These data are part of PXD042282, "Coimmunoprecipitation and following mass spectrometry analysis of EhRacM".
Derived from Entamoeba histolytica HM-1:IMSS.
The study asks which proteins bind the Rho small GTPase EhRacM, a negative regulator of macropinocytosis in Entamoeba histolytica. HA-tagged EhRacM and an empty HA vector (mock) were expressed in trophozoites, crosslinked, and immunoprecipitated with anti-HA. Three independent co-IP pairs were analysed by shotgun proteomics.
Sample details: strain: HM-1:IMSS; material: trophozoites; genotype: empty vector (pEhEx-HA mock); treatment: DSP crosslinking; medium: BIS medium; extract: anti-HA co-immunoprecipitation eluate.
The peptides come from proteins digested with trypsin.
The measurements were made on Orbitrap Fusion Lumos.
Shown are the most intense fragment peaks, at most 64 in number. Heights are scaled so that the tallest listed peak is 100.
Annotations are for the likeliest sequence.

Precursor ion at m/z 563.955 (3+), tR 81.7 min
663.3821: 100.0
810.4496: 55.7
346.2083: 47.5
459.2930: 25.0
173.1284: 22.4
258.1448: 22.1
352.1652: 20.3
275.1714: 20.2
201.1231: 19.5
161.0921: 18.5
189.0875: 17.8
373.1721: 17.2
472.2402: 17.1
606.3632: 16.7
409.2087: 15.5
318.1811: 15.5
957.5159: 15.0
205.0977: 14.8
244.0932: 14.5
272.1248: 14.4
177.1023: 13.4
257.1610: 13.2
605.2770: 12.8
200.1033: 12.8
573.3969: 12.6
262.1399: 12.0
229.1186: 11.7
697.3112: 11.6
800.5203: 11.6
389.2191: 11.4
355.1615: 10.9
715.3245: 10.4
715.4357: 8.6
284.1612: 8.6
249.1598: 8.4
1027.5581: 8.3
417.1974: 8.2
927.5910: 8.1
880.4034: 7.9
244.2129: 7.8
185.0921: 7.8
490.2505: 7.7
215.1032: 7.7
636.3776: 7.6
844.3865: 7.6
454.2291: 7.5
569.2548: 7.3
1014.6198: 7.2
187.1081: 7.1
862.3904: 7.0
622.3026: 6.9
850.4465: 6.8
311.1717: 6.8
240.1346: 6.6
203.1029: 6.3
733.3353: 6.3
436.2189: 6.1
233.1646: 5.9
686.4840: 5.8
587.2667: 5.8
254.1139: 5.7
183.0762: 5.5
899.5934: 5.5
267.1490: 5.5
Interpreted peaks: 275.1714 is y2 +QK, 346.2083 is y3 +A, 459.2930 is y4 +I, 606.3632 is y5 +F, 663.3821 is y6 +G, 810.4496 is y7 +F, 957.5159 is y8 +F, 189.0875 is b2 +TS, 490.2505 is b5 +TTV, 605.2770 is b6 +D, 733.3353 is b7 +Q, 880.4034 is b8 +F, 257.1610 is y2-18, 258.1448 is y2-17, 272.1248 is b3-18, 373.1721 is b4-18, 472.2402 is b5-18, 587.2667 is b6-18, 715.3245 is b7-18, 862.3904 is b8-18, 161.0921 is a2, 262.1399 is a3, 173.1284 is int TV-28, 177.1023 is int FG-28, 185.0921 is int TT-18, 187.1081 is int VD-28, 200.1033 is int AQ, 201.1231 is int TV, 203.1029 is int TT, 205.0977 is int FG, 215.1032 is int VD, 244.0932 is int DQ, 318.1811 is int GFI, 352.1652 is int FFG, 389.2191 is int GFIA, 417.1974 is int TTVD
Candidate: TSTTVDQFFGFIAQK (99%)
Modified residues: none | Formula: C78H116N18O24 | Calculated monoisotopic mass: 1688.8410 Da | Explained intensity: 74%
Further peaks fit a co-eluting peptide: LDVNIISLIK/2 at m/z 564.36, with 229.1186 is b2, 573.3969 is y5, 686.4840 is y6, 800.5203 is y7, 899.5934 is y8, 1014.6198 is y9